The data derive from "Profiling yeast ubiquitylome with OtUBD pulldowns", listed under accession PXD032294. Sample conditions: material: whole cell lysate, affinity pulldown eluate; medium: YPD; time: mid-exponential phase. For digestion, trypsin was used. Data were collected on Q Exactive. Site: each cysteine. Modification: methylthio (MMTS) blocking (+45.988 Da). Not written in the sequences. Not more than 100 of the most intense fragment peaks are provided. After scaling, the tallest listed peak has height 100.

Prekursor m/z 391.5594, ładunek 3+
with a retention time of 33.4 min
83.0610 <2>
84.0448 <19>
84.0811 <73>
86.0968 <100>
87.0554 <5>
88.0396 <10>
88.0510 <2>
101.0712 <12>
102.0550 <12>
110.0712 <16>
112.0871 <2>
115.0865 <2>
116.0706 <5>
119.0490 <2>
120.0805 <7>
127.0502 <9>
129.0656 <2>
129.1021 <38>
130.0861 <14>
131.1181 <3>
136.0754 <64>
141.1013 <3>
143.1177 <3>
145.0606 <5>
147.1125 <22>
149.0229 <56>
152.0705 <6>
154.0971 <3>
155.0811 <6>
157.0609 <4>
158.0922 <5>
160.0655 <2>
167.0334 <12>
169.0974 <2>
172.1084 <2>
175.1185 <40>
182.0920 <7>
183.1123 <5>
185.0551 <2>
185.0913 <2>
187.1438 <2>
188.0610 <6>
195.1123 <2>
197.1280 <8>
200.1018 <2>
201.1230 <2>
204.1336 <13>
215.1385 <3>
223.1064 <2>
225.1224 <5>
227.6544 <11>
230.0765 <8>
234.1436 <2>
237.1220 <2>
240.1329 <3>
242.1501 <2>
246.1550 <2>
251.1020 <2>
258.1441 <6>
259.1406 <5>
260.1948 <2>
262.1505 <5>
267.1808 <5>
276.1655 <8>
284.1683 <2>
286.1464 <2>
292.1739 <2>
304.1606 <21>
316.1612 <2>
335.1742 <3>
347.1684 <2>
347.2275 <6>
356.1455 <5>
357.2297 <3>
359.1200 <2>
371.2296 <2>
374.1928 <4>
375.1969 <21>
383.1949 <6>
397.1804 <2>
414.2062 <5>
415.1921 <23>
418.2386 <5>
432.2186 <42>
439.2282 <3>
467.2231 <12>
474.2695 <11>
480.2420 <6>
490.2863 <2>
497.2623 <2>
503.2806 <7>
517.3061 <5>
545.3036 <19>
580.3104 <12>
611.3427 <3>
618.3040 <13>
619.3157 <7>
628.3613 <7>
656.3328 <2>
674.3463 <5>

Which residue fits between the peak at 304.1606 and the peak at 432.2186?
That is a gap of 128.0580, so it matches glutamine (Q) (residue mass 128.0586).

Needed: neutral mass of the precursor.
It is 1171.656 Da, since (m/z − 1.00728) × 3 gives that value.

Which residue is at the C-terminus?
The residue is arginine (R).

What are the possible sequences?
{"KKELELQER": "confident, 99%"}

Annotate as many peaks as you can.
86.0968 L/I immonium; 84.0811 K-NH3 immonium; 432.2186 y3; 175.1185 y1; 129.1021 b2²⁺; 415.1921 y3-NH3; 304.1606 y2; 84.0448 E-H2O immonium; 545.3036 y4; 102.0550 E immonium; 101.0712 Q immonium; 628.3613 b5; 158.0922 y1-NH3; 414.2062 y3-H2O; 674.3463 y5; 611.3427 b5-NH3; 112.0871 R-NH3 immonium; 371.2296 b6²⁺; 656.3328 y5-H2O